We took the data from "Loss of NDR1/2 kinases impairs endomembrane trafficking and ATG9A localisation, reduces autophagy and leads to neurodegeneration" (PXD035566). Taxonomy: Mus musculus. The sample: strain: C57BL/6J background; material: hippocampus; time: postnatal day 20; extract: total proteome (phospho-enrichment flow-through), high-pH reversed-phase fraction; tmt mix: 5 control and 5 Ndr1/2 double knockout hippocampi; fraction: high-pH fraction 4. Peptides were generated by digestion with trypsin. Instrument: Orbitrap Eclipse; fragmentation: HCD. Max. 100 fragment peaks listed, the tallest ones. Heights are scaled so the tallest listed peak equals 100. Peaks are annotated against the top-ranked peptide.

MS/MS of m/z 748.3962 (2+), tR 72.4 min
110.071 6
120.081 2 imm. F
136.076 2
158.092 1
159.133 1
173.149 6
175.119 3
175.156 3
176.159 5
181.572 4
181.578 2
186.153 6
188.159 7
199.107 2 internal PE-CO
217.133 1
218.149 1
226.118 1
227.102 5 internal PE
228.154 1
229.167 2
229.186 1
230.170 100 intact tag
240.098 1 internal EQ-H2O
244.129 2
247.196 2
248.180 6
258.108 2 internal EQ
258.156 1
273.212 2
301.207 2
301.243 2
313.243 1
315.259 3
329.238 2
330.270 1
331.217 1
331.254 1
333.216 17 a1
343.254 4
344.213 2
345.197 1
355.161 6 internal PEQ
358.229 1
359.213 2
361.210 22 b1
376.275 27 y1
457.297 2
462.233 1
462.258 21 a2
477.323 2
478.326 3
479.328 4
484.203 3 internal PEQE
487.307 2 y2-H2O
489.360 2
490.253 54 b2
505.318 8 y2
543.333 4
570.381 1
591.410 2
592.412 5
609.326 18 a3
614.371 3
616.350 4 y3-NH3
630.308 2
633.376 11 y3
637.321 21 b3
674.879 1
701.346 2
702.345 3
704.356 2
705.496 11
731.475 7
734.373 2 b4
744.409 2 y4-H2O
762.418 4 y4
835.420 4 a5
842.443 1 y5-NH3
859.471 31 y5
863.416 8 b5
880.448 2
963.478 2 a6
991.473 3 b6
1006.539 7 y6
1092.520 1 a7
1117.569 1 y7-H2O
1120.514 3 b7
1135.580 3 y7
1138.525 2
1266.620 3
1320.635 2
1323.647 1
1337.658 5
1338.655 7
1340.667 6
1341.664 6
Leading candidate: [TMT6plex]-MEFPEQEK[TMT6plex]
Confidence in the match: confident, 99%
Lower-ranked matches: -
Elemental formula: C61[13C]8H108N12[15N]2O20S
Precursor mass error: -1.0 ppm
Explained intensity: 69%
From protein: Microtubule-associated protein 2 (Map2, P20357)
Neutral mass: 1494.778 Da
Residues the ladder does not order: none